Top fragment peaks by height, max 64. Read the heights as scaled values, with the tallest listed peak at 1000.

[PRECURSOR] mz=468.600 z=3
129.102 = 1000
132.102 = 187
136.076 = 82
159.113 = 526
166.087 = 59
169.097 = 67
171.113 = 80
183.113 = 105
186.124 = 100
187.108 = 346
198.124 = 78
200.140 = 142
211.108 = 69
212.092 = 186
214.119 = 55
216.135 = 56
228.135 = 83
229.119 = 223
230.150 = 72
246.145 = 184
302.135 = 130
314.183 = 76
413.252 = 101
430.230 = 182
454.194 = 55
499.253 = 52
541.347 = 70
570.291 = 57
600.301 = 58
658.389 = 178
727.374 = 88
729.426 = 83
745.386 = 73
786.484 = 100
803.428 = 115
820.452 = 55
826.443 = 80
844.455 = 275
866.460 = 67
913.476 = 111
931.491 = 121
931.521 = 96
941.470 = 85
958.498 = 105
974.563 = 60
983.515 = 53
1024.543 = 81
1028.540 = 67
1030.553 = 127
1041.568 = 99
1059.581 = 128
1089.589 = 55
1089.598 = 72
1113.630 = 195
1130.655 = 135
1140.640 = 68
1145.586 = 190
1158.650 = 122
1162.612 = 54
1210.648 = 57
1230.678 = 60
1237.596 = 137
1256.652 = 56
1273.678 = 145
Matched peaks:
y1	132.10
b2-H2O	198.12
b2	216.14
y2-H2O	228.14
y2-NH3	229.12
y2	246.15
internal-SVD	302.14
internal-GKQ	314.18
internal-GKQV	413.25
b4	430.23
b5-H2O	499.25
b6-H2O	600.30
y6	658.39
y7	786.48
b8	803.43
b9	931.52
y9	974.56
b10-H2O	1041.57
b10	1059.58
y10	1089.59
a11	1130.66
b11-H2O	1140.64
b11	1158.65
First choice: KSVDSTKGKQVNL (0.99)
PTMs: none | Chemical formula: C59H106N18O21 | Calculated monoisotopic mass: 1402.7780 Da | Explained intensity: 32% | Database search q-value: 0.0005 | Protein: Nucleolin homolog 1 (nucl-1, O45181) | Protein positions: 330-342 | Taxon: Caenorhabditis elegans

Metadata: Species sampled: Caenorhabditis elegans. The sample: strain: syp-4::ha(ie29); gfp::cosa-1(meIs8); genotype: HA-tagged SYP-4, GFP-tagged COSA-1; material: meiotic nuclei from germline; time: young adult (48 hours after L1); medium: peptone-enriched nematode growth medium with E. coli OP50; treatment: bait: anti-HA antibody (SYP-4::HA); extract: anti-HA immunoprecipitation, in-gel digestion. Digestion was done with chymotrypsin.